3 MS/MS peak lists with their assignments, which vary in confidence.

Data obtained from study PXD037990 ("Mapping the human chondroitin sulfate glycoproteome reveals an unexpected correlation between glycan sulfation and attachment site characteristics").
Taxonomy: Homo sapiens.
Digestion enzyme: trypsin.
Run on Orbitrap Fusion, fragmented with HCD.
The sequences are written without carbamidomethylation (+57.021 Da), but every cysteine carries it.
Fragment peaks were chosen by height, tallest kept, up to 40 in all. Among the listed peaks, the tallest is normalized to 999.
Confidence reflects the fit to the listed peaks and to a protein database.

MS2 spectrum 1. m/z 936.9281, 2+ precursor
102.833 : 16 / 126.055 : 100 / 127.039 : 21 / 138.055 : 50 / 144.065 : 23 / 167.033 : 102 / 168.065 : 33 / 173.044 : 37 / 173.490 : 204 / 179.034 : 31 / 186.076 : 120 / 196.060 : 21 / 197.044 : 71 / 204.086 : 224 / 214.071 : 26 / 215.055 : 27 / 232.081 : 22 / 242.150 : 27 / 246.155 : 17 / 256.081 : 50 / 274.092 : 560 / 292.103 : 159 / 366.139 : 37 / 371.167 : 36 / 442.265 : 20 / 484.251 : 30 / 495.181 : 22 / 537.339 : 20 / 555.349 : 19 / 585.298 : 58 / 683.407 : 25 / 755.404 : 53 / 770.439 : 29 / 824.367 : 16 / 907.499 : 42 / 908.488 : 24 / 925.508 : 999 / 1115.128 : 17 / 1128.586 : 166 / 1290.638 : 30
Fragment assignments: 371.167 [y3 +QSH], 484.251 [y4 +L], 585.298 [y5 +T], 755.404 [y7 +AV], 242.150 [b3 +AVA], 442.265 [b5 +VT], 555.349 [b6 +L], 683.407 [b7 +Q], 770.439 [b8 +S], 537.339 [b6-18], 138.055 [HexNAc fragment oxonium], 144.065 [HexNAc fragment oxonium], 168.065 [HexNAc-2H2O oxonium], 186.076 [HexNAc-H2O oxonium], 204.086 [HexNAc oxonium], 274.092 [NeuAc-H2O oxonium], 292.103 [NeuAc oxonium], 366.139 [HexHexNAc oxonium], 925.508 [Y0], 1128.586 [Y1]
Top hit: AVAVTLQSH with O-linked sugar of composition HexNAc1Hex1NeuAc2 (+947.323 Da); the site is not settled
Chance of being right: 90%

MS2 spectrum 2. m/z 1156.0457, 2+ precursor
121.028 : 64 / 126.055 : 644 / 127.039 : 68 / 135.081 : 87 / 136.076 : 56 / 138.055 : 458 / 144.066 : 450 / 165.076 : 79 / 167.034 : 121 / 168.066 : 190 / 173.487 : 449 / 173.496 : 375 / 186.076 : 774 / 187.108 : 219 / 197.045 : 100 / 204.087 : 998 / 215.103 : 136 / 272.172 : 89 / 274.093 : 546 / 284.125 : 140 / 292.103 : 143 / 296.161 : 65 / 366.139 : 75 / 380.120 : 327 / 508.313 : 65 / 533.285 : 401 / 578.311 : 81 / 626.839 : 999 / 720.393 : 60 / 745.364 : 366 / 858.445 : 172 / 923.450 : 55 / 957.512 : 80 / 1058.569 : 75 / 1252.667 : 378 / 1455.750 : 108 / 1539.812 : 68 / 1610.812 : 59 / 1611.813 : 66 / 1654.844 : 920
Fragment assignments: 272.172 [y2 +PR], 533.285 [y4 +NF], 745.364 [y6 +PD], 858.445 [y7 +L], 957.512 [y8 +V], 1058.569 [y9 +T], 578.311 [y10^2+ +P], 1252.667 [y11 +P], 626.839 [y11^2+], 1539.812 [y14 +VST], 215.103 [b2 +DV], 284.125 [b3-18], 187.108 [a2], 138.055 [HexNAc fragment oxonium], 144.066 [HexNAc fragment oxonium], 168.066 [HexNAc-2H2O oxonium], 186.076 [HexNAc-H2O oxonium], 204.087 [HexNAc oxonium], 274.093 [NeuAc-H2O oxonium], 292.103 [NeuAc oxonium], 366.139 [HexHexNAc oxonium], 1654.844 [Y0], 296.161 [int TPP], 508.313 [int PPTVL]
Top hit: DVSTPPTVLPDNFPR plus O-linked sugar of composition HexNAc1Hex1NeuAc1 (+656.228 Da), site not determined
Chance of being right: 90%

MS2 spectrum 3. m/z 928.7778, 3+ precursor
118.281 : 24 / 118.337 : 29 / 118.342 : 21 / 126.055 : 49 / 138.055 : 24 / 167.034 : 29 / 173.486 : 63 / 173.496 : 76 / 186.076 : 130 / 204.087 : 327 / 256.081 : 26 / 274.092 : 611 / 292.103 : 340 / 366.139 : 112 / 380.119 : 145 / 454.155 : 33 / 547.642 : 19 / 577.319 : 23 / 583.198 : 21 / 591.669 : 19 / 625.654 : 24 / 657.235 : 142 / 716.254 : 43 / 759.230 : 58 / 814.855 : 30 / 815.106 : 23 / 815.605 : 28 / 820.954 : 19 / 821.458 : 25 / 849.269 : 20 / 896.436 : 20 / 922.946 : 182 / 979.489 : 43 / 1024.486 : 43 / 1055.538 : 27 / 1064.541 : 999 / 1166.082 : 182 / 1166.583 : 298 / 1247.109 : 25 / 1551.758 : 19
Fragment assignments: no ion series assigned
Top hit: unknown